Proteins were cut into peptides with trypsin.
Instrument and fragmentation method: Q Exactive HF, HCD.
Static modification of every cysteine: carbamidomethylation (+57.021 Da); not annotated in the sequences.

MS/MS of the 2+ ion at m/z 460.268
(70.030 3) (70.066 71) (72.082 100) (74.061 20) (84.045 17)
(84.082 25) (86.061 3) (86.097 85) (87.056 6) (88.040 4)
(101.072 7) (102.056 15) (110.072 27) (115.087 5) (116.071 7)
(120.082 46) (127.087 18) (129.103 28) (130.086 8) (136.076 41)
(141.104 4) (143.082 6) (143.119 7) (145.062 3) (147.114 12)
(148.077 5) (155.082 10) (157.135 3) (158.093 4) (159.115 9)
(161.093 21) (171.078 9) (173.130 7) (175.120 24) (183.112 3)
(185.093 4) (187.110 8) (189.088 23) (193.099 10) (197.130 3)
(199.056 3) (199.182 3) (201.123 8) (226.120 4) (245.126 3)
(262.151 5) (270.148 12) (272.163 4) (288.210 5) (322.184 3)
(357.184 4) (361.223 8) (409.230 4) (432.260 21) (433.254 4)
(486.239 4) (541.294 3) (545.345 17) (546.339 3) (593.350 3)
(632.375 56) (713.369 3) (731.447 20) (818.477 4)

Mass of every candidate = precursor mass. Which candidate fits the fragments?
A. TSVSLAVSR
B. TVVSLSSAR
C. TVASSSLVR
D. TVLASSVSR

A.

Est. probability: 99%
Assignments: 175.120 -> y1, 262.151 -> y2, 361.223 -> y3, 432.260 -> y4, 545.345 -> y5, 632.375 -> y6, 731.447 -> y7, 818.477 -> y8, 189.088 -> b2, 158.093 -> y1-NH3, 245.126 -> y2-NH3, 171.078 -> b2-H2O, 270.148 -> b3-H2O, 357.184 -> b4-H2O, 74.061 -> a1, 161.093 -> a2, 159.115 -> internal SV-CO, 173.130 -> internal SL-CO, 183.112 -> internal SL-H2O, 187.110 -> internal SV, 201.123 -> internal SL, 272.163 -> internal SLA, 72.082 -> V immonium, 86.097 -> L/I immonium